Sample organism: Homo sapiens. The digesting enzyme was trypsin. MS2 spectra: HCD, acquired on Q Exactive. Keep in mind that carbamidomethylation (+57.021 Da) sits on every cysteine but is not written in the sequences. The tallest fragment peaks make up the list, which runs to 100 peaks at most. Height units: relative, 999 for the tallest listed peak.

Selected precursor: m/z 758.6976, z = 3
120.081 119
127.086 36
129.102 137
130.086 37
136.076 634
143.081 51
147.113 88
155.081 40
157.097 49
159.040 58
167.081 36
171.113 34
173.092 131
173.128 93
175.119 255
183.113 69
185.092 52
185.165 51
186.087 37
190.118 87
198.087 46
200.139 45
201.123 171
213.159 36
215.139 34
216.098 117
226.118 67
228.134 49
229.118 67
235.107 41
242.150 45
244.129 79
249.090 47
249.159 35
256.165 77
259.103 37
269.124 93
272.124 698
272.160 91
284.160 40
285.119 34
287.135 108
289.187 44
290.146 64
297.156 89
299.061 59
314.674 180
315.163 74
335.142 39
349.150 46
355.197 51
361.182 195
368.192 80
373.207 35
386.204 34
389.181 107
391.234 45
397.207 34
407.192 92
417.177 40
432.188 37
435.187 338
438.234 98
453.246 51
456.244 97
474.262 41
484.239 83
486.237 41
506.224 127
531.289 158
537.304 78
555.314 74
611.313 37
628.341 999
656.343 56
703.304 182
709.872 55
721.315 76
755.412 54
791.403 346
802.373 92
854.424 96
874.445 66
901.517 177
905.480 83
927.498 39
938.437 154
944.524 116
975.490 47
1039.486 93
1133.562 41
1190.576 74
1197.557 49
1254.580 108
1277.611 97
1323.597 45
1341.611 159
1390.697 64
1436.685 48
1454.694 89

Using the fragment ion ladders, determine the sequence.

Taking the precursor at m/z 758.6976 with its charge of 3+, we get a neutral mass of 2273.071 Da.

Series: y; read from: C-terminus; start: water plus a proton (19.018):
y1 175.119: +156.101 = R
y2 290.146: +115.027 = D
y3 361.182: +71.036 = A
y4 474.262: +113.080 = L/I
y5 531.289: +57.027 = G
y6 628.341: +97.052 = P
y7 791.403: +163.062 = Y
y8 938.437: +147.034 = M(+15.99)
y9 1039.486: +101.049 = T
y11 1197.557: +158.071 = tentatively A + S, or G + T, order unknown
y12 1254.580: +57.023 = G
y13 1341.611: +87.031 = S
y14 1454.694: +113.083 = L/I
Step from the last y ion to MH+: 819.38 = a stretch that the mass alone does not identify

b ions: N-terminus first, starting mass one proton (1.007):
b1 159.040: +158.033 = D with the terminal +43.01
b2 272.124: +113.084 = L/I
b3 435.187: +163.063 = Y
b4 506.224: +71.037 = A
b6 721.315: +215.091 = tentatively N + T, or Q + S, order unknown

The complement of y 1454.694 lies 99.08 from b 721.315: V

Together the steps give (+43.01)-DLYA{215.091}VLSG{158.071}TM(+15.99)YPGLADR, with each open stretch written as its mass. Read L as L or I.

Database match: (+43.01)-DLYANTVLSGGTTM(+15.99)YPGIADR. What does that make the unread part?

NT weighs 215.091, for the gap of 215.091.
GT weighs 158.069, for the gap of 158.071.
The whole peptide comes to 2273.063 Da, against 2273.071 measured.

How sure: 0.90
What each peak is:
127.086	PG-CO internal
136.076	imm Y
155.081	PG internal
159.040	b(1)
171.113	GI internal
173.128	TV-CO internal
175.119	y(1)
183.113	TV-H2O internal
185.165	VL-CO internal
186.087	AN internal
198.087	NT-H2O internal
201.123	TV internal
213.159	VL internal
216.098	NT internal
235.107	YA internal
242.150	GIA internal
244.129	a(2)
249.090	TM(+15.99) internal
269.124	ANT-H2O internal
272.124	b(2)
287.135	ANT internal
290.146	y(2)
297.156	NTV-H2O internal
314.674	y(6)^2
315.163	NTV internal
349.150	YAN internal
361.182	y(3)
386.204	ANTV internal
407.192	a(3)
417.177	b(3)-H2O
435.187	b(3)
474.262	y(4)
506.224	b(4)
531.289	y(5)
611.313	y(6)-NH3
628.341	y(6)
703.304	b(6)-H2O
721.315	b(6)
791.403	y(7)
802.373	b(7)-H2O
874.445	y(8)-CH4SO
938.437	y(8)
975.490	y(9)-CH4SO
1039.486	y(9)
1133.562	y(11)-CH4SO
1190.576	y(12)-CH4SO
1197.557	y(11)
1254.580	y(12)
1277.611	y(13)-CH4SO
1323.597	y(13)-H2O
1341.611	y(13)
1390.697	y(14)-CH4SO
1436.685	y(14)-H2O
1454.694	y(14)